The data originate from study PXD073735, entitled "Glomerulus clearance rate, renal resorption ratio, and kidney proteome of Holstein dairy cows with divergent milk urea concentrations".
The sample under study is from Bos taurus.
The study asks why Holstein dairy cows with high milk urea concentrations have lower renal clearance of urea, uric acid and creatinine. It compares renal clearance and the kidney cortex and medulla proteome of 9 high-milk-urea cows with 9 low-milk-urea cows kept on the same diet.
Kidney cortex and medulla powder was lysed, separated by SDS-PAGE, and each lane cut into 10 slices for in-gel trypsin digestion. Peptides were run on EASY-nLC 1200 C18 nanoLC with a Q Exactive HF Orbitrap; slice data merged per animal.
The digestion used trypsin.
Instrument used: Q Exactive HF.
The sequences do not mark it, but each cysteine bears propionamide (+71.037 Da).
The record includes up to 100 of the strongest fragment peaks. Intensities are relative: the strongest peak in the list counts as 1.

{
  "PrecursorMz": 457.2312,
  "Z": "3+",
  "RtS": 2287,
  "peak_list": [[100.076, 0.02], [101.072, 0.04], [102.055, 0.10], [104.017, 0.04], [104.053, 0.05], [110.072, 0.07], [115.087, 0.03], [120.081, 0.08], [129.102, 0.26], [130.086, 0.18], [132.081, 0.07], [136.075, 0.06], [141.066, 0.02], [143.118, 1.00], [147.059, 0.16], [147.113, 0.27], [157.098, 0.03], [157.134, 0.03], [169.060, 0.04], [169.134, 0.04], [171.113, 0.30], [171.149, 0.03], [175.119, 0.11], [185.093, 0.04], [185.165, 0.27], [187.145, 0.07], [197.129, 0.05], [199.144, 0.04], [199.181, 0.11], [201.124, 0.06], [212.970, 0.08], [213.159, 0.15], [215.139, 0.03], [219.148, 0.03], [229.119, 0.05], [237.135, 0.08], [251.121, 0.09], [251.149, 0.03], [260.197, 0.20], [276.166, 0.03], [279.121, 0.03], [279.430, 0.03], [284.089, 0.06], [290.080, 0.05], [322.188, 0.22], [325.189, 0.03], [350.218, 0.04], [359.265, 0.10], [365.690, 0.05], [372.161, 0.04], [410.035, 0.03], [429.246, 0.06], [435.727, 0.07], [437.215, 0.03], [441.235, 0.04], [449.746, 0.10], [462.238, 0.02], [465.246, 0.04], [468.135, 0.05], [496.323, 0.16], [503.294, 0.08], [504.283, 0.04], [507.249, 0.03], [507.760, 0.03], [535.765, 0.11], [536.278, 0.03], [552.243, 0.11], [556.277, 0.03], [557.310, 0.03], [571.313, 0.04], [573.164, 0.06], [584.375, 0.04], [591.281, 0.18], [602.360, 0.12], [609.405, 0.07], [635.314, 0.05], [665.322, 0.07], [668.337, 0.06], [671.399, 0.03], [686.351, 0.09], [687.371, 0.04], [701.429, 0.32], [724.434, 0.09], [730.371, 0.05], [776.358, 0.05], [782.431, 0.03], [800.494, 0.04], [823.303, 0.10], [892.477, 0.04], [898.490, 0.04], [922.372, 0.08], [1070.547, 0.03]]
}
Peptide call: AVEGDCDIHVLK, 99%
Formula: C58H96N16O20S
Theoretical neutral mass: 1368.6708 Da
Precursor error: +0.7 ppm
Species: Bos taurus
Termini: one end was not made by the enzyme
Order taken from the database: A1-V2
Assignments: 102.055 = imm. E, 110.072 = imm. H, 129.102 = y1-H2O, 130.086 = y1-NH3, 143.118 = a2, 147.113 = y1, 171.113 = b2, 260.197 = y2, 350.218 = IHV internal, 359.265 = y3, 441.235 = y7-NH3++, 449.746 = y7++, 465.246 = DIHV internal, 496.323 = y4, 507.249 = y8++, 535.765 = y9++, 591.281 = y10-H2O++, 609.405 = y5, 724.434 = y6, 898.490 = y7, 1070.547 = y9